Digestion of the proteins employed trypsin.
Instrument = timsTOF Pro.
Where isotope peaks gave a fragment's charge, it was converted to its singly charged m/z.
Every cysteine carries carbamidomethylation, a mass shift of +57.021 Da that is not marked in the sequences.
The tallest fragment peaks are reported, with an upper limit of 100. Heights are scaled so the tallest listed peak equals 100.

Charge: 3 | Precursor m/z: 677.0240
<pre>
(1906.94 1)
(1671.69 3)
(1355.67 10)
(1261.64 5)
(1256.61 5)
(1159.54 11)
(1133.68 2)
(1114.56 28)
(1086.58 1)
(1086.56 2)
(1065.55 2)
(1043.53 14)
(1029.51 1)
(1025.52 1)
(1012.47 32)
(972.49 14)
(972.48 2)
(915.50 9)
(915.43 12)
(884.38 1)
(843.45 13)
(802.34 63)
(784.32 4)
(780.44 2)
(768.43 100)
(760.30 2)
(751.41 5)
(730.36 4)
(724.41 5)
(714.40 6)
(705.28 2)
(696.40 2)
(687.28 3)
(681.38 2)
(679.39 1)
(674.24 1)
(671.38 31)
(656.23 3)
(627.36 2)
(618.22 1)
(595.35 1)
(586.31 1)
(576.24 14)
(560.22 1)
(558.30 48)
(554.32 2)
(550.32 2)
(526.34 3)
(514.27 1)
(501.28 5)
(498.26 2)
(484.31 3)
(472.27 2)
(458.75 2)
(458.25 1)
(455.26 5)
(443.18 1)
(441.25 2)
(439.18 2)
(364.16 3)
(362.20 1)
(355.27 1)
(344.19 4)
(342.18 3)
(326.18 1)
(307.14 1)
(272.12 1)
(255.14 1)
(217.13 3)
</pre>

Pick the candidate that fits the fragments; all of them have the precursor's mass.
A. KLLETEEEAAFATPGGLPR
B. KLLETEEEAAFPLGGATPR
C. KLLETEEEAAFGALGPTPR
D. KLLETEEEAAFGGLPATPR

Answer: B, KLLETEEEAAFPLGGATPR.

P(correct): 0.99
Interpreted peaks: y5 = 501.28; y6 = 558.30; y7 = 671.38; y8 = 768.43; y9 = 915.50; y9 2+ = 458.25; b3 = 355.27; b4 = 484.31; b6 = 714.40; b7 = 843.45; b8 = 972.49; b9 = 1043.53; b10 = 1114.56; b11 = 1261.64; y8-NH3 = 751.41; b6-H2O = 696.40; b9-H2O = 1025.52; EAA internal = 272.12